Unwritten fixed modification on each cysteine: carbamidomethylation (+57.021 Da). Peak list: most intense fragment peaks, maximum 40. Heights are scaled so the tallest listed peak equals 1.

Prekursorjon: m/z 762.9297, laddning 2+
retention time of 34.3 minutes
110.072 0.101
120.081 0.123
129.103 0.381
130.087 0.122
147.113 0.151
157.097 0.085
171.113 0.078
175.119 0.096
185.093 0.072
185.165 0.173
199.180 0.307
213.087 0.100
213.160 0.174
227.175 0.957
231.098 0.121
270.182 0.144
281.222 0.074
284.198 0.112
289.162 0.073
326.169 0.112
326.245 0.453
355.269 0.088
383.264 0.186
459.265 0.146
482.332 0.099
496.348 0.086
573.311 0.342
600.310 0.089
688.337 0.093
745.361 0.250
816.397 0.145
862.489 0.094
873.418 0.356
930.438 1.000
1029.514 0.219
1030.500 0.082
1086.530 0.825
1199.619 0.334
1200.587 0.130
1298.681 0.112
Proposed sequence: ILVIGVGGAGN(+0.98)NAVNR, probability 0.90; else ILVIGVGGAGNN(+0.98)AVNR, probability 0.05
Calculated monoisotopic mass: 1523.8420 Da | Share of listed intensity explained: 82% | Bond coverage: 13 of 15 | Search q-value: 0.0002 | Residues the ladder does not order: A13-V14
Explained peaks (best match):
ion	m/z
int(GV-CO)	129.103
int(GV)	157.097
int(IG)	171.113
y1	175.119
int(LV-CO)	185.165
a2	199.180
int(LV)	213.160
b2	227.175
int(VIG)	270.182
y2	289.162
b3	326.245
int(LVIG)	383.264
y4	459.265
b5	496.348
y5	573.311
y13 2+	600.310
y6	688.337
y7	745.361
y8	816.397
y9	873.418
y10	930.438
y11	1029.514
y12	1086.530
y13	1199.619
y14	1298.681

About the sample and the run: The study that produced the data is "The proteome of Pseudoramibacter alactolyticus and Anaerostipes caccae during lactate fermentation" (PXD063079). The study's record names Anaerostipes caccae and Pseudoramibacter alactolyticus. Conditions of this sample: material: cells; time: mid-exponential phase. For digestion, trypsin was used. Spectra from Q Exactive, fragmentation method HCD.